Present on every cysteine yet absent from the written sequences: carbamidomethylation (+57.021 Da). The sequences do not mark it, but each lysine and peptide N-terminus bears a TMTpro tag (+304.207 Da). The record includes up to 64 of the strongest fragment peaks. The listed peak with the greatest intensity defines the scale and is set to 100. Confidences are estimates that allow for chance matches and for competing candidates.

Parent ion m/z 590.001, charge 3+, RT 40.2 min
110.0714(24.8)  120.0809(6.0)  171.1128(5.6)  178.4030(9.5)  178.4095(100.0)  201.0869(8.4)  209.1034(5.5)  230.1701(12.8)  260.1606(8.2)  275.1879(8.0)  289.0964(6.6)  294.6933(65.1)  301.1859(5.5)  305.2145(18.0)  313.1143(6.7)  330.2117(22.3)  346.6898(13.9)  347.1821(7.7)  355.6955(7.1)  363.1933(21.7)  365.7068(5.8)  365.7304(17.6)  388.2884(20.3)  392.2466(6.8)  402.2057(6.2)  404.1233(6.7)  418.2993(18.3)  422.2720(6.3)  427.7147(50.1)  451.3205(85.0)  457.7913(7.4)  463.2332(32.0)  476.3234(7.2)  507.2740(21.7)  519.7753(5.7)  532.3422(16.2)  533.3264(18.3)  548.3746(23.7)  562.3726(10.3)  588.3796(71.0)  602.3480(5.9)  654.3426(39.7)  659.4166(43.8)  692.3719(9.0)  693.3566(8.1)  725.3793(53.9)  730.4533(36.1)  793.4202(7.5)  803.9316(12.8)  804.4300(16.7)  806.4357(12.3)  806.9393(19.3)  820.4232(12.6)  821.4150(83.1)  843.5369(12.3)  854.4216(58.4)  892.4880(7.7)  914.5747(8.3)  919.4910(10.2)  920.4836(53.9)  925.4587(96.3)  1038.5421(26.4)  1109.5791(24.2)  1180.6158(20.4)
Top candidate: SN(+0.98)FAEALAAHK (prob. 0.99)
Modifications: deamidation on N2 | Elemental formula: C67[13C]14H128N16[15N]4O23 | Calculated mass: 1766.9812 Da | Bond coverage: 10 of 10 | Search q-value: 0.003 | Measured neutral mass: 1766.981 Da
Interpreted peaks: 110.0714 = immonium H; 120.0809 = immonium F; 201.0869 = int(AE); 209.1034 = int(AH); 294.6933 = y2++; 305.2145 = intact tag; 330.2117 = y3++; 365.7304 = y4++; 392.2466 = b1; 422.2720 = y5++; 451.3205 = y1; 457.7913 = y6++; 507.2740 = b2; 588.3796 = y2; 654.3426 = b3; 659.4166 = y3; 725.3793 = b4; 730.4533 = y4; 843.5369 = y5; 854.4216 = b5; 914.5747 = y6; 925.4587 = b6; 1038.5421 = b7; 1109.5791 = b8; 1180.6158 = b9

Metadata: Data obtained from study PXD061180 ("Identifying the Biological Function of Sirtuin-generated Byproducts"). Sample species: Homo sapiens. Recorded for this sample: strain: HCT116; material: cell lysate; extract: soluble fraction after 48-58 °C heat gradient; multiplexed treatments: water control, O-acetyl-ADP-ribose, ADP-ribose, nicotinamide, NAD, AMP (1 mM each). Cleaved with trypsin. These are HCD spectra acquired on Orbitrap Fusion Lumos.